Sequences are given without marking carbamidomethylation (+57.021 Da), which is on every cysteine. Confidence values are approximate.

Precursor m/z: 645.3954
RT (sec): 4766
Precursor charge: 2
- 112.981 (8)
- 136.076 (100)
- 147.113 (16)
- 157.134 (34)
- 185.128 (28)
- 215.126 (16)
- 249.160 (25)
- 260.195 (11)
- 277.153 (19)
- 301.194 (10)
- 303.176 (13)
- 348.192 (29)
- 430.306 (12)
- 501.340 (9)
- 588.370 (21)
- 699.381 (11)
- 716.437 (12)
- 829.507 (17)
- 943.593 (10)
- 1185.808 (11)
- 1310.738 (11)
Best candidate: ALYLLQSAGLIK
Confidence: firm, 99%
Other contenders: none
Modifications: none
Calculated mass: 1288.7755 Da
Intensity explained: 79%
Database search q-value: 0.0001
Organism: Streptococcus pneumoniae
Peaks accounted for: 147.113 (y1), 260.195 (y2), 430.306 (y4), 501.340 (y5), 588.370 (y6), 716.437 (y7), 829.507 (y8), 185.128 (b2), 348.192 (b3), 157.134 (a2), 249.160 (LY-CO internal), 277.153 (LY internal), 136.076 (imm(Y))

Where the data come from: Derived from Streptococcus pneumoniae TIGR4. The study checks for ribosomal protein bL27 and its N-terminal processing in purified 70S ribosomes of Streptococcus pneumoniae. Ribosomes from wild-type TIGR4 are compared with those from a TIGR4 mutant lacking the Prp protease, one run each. The sample: strain: TIGR4; material: purified 70S ribosome; extract: in-gel trypsin digest, three gel slices. The enzyme used for digestion was trypsin. Note that the instrument was Q Exactive HF.